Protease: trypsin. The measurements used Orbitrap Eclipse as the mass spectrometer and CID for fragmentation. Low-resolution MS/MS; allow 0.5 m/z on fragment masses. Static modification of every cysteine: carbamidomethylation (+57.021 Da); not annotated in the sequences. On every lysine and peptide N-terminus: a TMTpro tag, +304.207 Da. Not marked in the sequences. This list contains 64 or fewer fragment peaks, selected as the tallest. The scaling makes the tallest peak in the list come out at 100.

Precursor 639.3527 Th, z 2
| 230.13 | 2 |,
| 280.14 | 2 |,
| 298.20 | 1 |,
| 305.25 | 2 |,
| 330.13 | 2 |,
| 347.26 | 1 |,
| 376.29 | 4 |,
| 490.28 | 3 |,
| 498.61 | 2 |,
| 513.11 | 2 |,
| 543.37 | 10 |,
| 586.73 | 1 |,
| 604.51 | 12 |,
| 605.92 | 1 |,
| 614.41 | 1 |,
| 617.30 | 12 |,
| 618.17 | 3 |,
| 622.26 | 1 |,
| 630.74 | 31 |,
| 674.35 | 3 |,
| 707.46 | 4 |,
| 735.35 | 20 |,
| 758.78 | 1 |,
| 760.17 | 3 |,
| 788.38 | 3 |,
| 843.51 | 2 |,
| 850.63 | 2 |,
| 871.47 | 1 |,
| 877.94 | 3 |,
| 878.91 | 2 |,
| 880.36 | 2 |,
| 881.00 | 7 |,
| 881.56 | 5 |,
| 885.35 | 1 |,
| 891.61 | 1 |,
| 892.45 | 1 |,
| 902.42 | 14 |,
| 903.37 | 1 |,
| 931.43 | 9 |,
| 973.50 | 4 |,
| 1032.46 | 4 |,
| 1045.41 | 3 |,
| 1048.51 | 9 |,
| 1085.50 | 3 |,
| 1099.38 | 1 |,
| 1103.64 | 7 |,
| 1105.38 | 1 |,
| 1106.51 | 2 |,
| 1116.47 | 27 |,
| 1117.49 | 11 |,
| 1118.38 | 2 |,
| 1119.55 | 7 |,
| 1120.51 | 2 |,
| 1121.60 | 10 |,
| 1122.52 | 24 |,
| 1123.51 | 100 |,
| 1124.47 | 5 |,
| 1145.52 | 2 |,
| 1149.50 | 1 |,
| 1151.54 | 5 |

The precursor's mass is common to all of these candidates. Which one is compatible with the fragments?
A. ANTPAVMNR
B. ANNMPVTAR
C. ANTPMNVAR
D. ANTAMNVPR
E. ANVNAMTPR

B. b and y ions matched in the spectrum: 5 for A, 12 for B, 7 for C, 5 for D and 5 for E.

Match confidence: 99%
Explained peaks: 543.37: y5, 674.35: y6, 788.38: y7, 902.42: y8, 376.29: b1, 490.28: b2, 604.51: b3, 735.35: b4, 931.43: b6, 1032.46: b7, 1103.64: b8, 1085.50: b8-18, 707.46: a4, 630.74: parent-18(2+), 903.37: y8 iso1